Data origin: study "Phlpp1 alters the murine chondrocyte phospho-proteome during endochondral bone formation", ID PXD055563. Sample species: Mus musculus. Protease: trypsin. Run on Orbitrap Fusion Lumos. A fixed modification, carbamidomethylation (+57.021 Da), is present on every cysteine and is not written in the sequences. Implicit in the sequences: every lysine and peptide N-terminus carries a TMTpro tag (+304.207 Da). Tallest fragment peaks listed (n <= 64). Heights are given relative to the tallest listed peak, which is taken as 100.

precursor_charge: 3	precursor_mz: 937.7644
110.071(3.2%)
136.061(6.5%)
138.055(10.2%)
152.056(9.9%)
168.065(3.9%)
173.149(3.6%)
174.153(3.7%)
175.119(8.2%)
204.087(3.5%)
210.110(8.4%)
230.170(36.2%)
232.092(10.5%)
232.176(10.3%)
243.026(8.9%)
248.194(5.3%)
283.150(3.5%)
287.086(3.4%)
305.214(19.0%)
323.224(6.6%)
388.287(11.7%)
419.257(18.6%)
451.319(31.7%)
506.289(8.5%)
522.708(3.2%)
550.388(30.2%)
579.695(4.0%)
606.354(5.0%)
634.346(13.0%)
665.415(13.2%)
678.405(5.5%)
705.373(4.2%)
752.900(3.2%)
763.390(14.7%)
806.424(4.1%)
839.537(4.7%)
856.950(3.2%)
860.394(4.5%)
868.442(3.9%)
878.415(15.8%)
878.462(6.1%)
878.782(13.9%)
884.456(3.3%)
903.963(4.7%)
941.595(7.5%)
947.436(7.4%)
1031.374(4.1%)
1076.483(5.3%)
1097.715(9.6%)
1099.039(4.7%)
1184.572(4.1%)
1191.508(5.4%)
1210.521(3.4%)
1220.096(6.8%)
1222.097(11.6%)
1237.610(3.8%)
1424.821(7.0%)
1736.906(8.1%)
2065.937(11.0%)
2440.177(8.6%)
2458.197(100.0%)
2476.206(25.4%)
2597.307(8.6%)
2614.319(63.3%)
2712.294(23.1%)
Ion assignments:
- 451.319: y1
- 550.388: y2
- 665.415: y3
- 1097.715: y4
- 678.405: y6++
- 419.257: b1
- 506.289: b2
- 634.346: b3
- 763.390: b4
- 878.415: b5
- 1424.821: y7-H3PO4
- 752.900: y7-H2O++
- 947.436: b6-H3PO4
- 1076.483: b7-H3PO4
- 1191.508: b8-H3PO4
- 606.354: a3
- 806.424: internal EEKD
- 305.214: tag ion
Peptide: NSQEDS[Phospho]EDS[Phospho]EEKDVK
ID confidence: 99%
Calculated monoisotopic mass: 2810.2718 Da; Bond coverage: 10 of 14; From protein: Nuclear ubiquitous casein and cyclin-dependent kinase substrate 1 (Nucks1, Q80XU3); Observed mass: 2810.271 Da; Residues whose order the peaks leave open: S6-S9